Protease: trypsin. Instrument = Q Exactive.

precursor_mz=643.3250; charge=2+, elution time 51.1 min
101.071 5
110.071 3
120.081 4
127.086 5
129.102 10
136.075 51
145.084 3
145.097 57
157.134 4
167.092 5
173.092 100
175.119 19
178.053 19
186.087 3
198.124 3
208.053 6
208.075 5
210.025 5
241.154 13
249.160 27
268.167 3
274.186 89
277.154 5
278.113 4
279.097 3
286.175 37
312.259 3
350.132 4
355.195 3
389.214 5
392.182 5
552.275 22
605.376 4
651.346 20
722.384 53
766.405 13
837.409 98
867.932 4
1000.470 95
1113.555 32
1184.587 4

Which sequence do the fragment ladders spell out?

The 2+ precursor at m/z 643.3250 corresponds to a neutral mass of 1284.635 Da.

The y-ion series, read from the C-terminus, with a start of 19.018 (water plus a proton):
y1 175.119: +156.101 = R
y2 274.186: +99.067 = V
y3 389.214: +115.028 = D
y4 552.275: +163.061 = Y
y5 651.346: +99.071 = V
y6 722.384: +71.038 = A
y7 837.409: +115.025 = D
y8 1000.470: +163.061 = Y
y9 1113.555: +113.085 = L/I
y10 1184.587: +71.032 = A
Whole peptide (MH+) minus the last y ion: 101.06 = T

b-ion series, N-terminus onward, starting at 1.007 (a proton):
b2 173.092: +172.085 = possibly A + T
b3 286.175: +113.083 = L/I

Match: TALYDAVYDVR, calculated mass 1284.635 Da. The mass differences alone cannot distinguish L from I.

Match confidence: confident
Peak annotations: 136.075 -> Y immonium, 145.097 -> a2, 173.092 -> b2, 175.119 -> y1, 249.160 -> int(LY-CO), 268.167 -> b3-H2O, 274.186 -> y2, 277.154 -> int(LY), 279.097 -> int(YD), 286.175 -> b3, 350.132 -> int(YDA), 389.214 -> y3, 392.182 -> int(LYD), 552.275 -> y4, 651.346 -> y5, 722.384 -> y6, 837.409 -> y7, 1000.470 -> y8, 1113.555 -> y9, 1184.587 -> y10